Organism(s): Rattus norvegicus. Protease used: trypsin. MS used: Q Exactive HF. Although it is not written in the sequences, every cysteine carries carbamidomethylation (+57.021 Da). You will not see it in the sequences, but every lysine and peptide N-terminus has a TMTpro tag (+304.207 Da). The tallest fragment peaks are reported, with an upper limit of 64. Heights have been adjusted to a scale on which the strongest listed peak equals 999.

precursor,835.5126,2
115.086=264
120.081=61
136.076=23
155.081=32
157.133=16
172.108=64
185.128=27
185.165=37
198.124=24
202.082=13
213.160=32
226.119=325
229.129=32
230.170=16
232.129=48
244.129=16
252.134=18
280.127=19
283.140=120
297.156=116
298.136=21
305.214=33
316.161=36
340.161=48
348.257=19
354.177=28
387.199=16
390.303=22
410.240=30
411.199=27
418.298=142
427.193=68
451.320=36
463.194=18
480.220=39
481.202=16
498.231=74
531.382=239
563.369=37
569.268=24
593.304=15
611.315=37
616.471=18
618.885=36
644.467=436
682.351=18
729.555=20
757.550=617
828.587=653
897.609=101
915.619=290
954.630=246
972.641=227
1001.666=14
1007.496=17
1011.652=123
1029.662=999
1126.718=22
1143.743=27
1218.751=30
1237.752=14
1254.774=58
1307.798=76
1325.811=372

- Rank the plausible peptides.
  LIILASGGPQALVN
ID confidence: 0.99

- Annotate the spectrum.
    1029.662 b8
  828.587 b5
  757.550 b4
  644.467 b3
  1325.811 b11
  226.119 int. PQ
  915.619 b6
  954.630 b7-18
  531.382 b2
  972.641 b7
  418.298 b1
  1011.652 b8-18
  283.140 int. GPQ
  297.156 int. PQA
  897.609 b6-18
  1307.798 b11-18
  1254.774 b10
  232.129 y2
  340.161 int. GGPQ
  185.165 int. LV-28
  305.214 intact tag
  213.160 int. LV
  155.081 int. GP
  410.240 int. PQAL
  354.177 int. GPQA
  185.128 int. LA
  198.124 int. PQ-28
  390.303 a1
  1126.718 b9
  729.555 a4
  616.471 a3
  157.133 int. LA-28
  1237.752 b10-17
  1001.666 a8
  202.082 int. SGG

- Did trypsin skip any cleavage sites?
  None.

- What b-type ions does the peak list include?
  b1, b2, b3, b4, b5, b6, b7, b8, b9, b10 and b11.